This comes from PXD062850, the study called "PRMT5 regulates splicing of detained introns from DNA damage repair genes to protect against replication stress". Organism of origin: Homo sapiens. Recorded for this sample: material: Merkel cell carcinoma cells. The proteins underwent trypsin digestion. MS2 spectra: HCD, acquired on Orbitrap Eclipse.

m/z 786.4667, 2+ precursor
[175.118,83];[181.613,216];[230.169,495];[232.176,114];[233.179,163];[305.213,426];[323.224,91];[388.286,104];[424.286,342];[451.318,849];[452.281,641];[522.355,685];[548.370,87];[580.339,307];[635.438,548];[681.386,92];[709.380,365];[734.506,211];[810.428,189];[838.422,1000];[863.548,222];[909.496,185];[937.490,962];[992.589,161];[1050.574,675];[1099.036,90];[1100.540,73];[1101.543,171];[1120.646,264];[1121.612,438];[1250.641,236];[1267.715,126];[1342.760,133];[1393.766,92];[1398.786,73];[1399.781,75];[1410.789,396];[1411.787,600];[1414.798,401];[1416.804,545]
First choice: [TMTpro]-FQEEVLAK[TMTpro]
Confidence in the match: 99%
Other contenders: none close
Modifications: a TMTpro tag on the N-terminus and a TMTpro tag on K8
Molecular formula: C60[13C]14H120N12[15N]4O20
Matched intensity: 66%
Source protein: Activating signal cointegrator 1 complex subunit 1 (ASCC1, Q8N9N2)
Species: Homo sapiens
Observed mass: 1570.919 Da
Order not shown by the fragments: none
Fragment annotation:
305.213: tag ion
424.286: a1
451.318: y1
452.281: b1
522.355: y2
580.339: b2
635.438: y3
681.386: a3
709.380: b3
734.506: y4
810.428: a4
838.422: b4
863.548: y5
909.496: a5
937.490: b5
992.589: y6
1050.574: b6
1120.646: y7
1121.612: b7